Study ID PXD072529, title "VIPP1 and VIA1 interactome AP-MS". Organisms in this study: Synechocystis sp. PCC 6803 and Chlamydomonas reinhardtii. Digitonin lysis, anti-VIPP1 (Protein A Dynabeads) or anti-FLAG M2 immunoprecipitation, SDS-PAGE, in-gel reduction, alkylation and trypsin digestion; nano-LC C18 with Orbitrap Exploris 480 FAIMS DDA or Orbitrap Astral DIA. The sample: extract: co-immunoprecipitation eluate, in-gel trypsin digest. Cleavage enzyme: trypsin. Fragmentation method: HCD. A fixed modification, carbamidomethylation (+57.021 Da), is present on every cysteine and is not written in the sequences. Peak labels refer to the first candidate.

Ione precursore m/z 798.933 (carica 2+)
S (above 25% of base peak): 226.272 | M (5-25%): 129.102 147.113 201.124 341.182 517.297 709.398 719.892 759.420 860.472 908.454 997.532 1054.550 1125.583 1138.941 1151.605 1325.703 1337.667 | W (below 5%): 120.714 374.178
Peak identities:
* 147.113 = y1
* 517.297 = y5
* 759.420 = y7
* 860.472 = y8
* 997.532 = y9
* 1054.550 = y10
* 1125.583 = y11
* 1325.703 = y13
* 719.892 = y14(2+)
* 1151.605 = b12
* 1337.667 = b14
* 129.102 = y1-H2O
* 341.182 = b4-H2O
* 201.124 = LS internal
Top hit: GTLSLAGHTIEAGEIK
Estimated confidence: secure
Monoisotopic mass: 1595.8519 Da | Explained intensity: 49% | Bond coverage: 11 of 15 | Protein match: isoleucine--tRNA ligase (CHLRE_16g651750v5, A8J9F3) | Protein positions: 951-966 | Organism: Chlamydomonas reinhardtii | Neutral mass: 1595.851 Da | Peptide ends: one end was not made by the enzyme